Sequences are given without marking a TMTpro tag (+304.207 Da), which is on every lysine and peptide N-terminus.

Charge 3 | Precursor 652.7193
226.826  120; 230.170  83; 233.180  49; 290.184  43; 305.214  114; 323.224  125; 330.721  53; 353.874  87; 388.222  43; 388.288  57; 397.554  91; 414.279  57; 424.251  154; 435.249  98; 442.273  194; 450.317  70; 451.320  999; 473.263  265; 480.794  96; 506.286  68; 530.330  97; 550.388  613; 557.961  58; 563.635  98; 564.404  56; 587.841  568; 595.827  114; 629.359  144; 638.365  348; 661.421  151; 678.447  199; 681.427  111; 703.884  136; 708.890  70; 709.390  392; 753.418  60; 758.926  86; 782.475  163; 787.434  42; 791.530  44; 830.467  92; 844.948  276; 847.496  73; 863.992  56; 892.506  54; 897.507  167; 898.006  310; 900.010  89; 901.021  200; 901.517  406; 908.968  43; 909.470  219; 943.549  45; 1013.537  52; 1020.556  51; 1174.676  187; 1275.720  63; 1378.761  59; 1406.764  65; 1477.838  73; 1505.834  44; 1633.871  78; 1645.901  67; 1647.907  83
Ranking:
  VRGTEIVDTMVK | almost certain
Chemical formula: C73[13C]14H152N18[15N]4O25S
Monoisotopic mass: 1955.1371 Da
Precursor mass error: -0.5 ppm
Explained intensity: 48%
Bond coverage: 7 of 11
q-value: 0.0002
Precursor neutral mass: 1955.136 Da
Order not fixed by the main ion series: V1-E5
Labelled peaks:
- whole tag, 305.214
- b5++, 424.251
- y1, 451.320
- b6++, 480.794
- b7++, 530.330
- y2, 550.388
- b8++, 587.841
- b9-H2O++, 629.359
- b9++, 638.365
- y3, 681.427
- b10++, 703.884
- b11++, 753.418
- y4, 782.475
- b5-NH3, 830.467
- b5, 847.496
- y5, 897.507
- b6-NH3, 943.549
- b8, 1174.676
- b9, 1275.720
- y10-H2O, 1378.761
- b10, 1406.764
- a11, 1477.838
- b11, 1505.834

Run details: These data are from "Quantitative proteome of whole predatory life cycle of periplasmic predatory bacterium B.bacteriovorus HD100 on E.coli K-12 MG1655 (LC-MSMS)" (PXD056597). Sample: Bdellovibrio bacteriovorus HD100. Sample details: strain: HD100 and K-12 MG1655; material: cell pellet; genotype: wild type; medium: Ca/HEPES buffer. The digesting enzyme was trypsin. Source instrument: Orbitrap Fusion Lumos.